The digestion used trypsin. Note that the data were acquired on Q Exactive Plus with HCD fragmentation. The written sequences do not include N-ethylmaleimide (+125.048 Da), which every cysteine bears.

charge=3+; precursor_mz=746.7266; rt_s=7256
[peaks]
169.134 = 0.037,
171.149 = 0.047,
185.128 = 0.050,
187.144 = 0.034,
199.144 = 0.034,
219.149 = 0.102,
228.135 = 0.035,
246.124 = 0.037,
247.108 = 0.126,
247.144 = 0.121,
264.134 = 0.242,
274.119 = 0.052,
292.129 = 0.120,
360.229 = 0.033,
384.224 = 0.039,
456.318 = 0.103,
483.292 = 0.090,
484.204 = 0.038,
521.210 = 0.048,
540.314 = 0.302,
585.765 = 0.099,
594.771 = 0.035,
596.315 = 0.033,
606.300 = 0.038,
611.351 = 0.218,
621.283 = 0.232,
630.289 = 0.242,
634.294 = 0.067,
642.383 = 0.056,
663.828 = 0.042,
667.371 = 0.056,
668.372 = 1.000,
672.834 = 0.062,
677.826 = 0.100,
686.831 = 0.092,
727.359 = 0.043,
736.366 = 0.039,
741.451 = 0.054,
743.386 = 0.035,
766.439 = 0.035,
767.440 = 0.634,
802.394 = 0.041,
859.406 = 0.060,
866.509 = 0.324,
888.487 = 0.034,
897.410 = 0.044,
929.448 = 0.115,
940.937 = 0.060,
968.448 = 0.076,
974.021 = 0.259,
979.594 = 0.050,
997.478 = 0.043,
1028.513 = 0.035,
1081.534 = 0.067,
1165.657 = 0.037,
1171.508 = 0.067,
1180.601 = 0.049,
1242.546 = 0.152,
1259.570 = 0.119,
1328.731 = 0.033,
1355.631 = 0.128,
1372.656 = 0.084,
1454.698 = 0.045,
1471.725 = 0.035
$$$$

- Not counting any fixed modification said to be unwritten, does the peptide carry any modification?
  Yes, it bears a heavy SILAC label on R22.

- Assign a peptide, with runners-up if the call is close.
  QYPVVDHAYDAIVVGAGGAGLR[Label:13C(6)15N(4)] (very high)

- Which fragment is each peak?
  185.128 [y1]; 483.292 [y5]; 540.314 [y6]; 611.351 [y7]; 668.372 [y8]; 767.440 [y9]; 384.224 [y9++]; 866.509 [y10]; 979.594 [y11]; 1165.657 [y13]; 1328.731 [y14]; 974.021 [y20++]; 292.129 [b2]; 594.771 [b10++]; 1259.570 [b11]; 630.289 [b11++]; 1372.656 [b12]; 686.831 [b12++]; 1471.725 [b13]; 736.366 [b13++]; 274.119 [b2-H2O]; 1171.508 [b10-NH3]; 585.765 [b10-H2O++]; 1242.546 [b11-NH3]; 621.283 [b11-H2O++]; 1355.631 [b12-NH3]; 677.826 [b12-H2O++]; 1454.698 [b13-NH3]; 727.359 [b13-H2O++]; 264.134 [a2]; 171.149 [VV-CO internal]; 199.144 [VV internal]; 228.135 [VGA internal]

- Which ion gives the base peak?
  m/z 668.372 is identified as y8, representing the last 8 residues (GAGGAGLR), charge 1+.

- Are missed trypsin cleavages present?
  No.

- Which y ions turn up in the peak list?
  y1, y5, y6, y7, y8, y9, y10, y11, y13, y14 and y20.

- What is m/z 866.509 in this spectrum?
  The signal at m/z 866.509 corresponds to y10, namely the last 10 residues (VVGAGGAGLR), charge 1+.